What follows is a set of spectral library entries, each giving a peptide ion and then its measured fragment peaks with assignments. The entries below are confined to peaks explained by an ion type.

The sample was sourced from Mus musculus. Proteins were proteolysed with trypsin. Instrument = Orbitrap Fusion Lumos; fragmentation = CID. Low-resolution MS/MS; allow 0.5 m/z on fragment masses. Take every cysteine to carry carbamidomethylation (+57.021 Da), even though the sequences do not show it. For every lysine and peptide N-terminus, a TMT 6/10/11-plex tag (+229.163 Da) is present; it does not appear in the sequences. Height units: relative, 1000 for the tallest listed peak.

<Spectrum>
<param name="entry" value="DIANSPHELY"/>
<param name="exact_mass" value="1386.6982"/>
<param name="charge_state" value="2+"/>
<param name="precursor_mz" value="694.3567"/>
<moz>482.81 547.36 603.87 643.27 644.16 658.29 685.45 730.32 731.24 964.44</moz>
<abundance>223 1000 841 37 11 53 98 115 21 30</abundance>
<annotation>"b7²⁺" "b8²⁺" "b9²⁺" "b4" "b4 isotope" "y5" "precursor-H2O²⁺" "b5" "b5 isotope" "b7"</annotation>
</Spectrum>
Posterior probability: 0.99